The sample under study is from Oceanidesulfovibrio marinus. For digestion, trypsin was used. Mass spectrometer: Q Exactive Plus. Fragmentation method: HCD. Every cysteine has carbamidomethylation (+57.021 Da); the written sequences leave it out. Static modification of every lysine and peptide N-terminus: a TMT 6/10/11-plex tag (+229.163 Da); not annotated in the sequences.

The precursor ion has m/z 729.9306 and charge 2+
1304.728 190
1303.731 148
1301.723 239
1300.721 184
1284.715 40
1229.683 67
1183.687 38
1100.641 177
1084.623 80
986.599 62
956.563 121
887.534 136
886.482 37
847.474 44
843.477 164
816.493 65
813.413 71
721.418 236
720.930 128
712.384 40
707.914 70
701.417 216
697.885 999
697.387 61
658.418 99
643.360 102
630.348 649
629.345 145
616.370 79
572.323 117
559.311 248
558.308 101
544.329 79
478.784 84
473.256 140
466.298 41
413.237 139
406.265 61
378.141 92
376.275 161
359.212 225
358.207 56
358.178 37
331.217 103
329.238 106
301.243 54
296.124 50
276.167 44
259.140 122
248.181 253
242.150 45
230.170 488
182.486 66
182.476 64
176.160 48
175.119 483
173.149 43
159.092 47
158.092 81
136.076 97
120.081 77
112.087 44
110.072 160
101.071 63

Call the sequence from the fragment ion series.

The 2+ precursor ion, m/z 729.9306, has neutral mass 1457.847 Da.

The y series is read from the C-terminus and starts from water plus a proton (19.018):
y1 175.119: +156.101 = R
y2 276.167: +101.048 = T
y 816.493: +540.326 = an unread stretch
y 887.534: +71.041 = A
y 986.599: +99.065 = V
y 1100.641: +114.042 = N
Last y -> MH+ (whole peptide): 358.21 = E with the terminal +229.16

b series, N-terminal end first, starting from the mass of a proton (1.007):
b1 359.212: +358.205 = E with the terminal +229.16
b2 473.256: +114.044 = N
b3 572.323: +99.067 = V
b4 643.360: +71.037 = A
b6 843.477: +200.117 = perhaps L/I + S, or T + V (order unknown)
b7 956.563: +113.086 = L/I
b8 1084.623: +128.060 = Q
b9 1183.687: +99.064 = V
The last b ion falls 257.16 short of MH+ minus water, which corresponds to perhaps R + T (order unknown)

Partial sequence: ENVA[200.117 Da]LQVTR. I and L are not distinguished.

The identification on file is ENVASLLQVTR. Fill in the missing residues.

SL weighs 200.116, for the gap of 200.117.
Whole peptide: calculated 1457.840 Da, measured 1457.847.

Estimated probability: 0.99
Peak identities: intact tag 230.170, y1 175.119, precursor-NH3++ 721.418, b1 359.212, y10 1100.641, b6 843.477, b2 473.256, y8 887.534, y2-NH3 259.140, b7 956.563, b3 572.323, a1 331.217, b4 643.360, y1-NH3 158.092, b8 1084.623, a3 544.329, y7 816.493, Imm-Q 101.071, y9 986.599, y3-NH3 358.207, Imm-R-NH3 112.087, y2 276.167, b5-H2O 712.384, b9 1183.687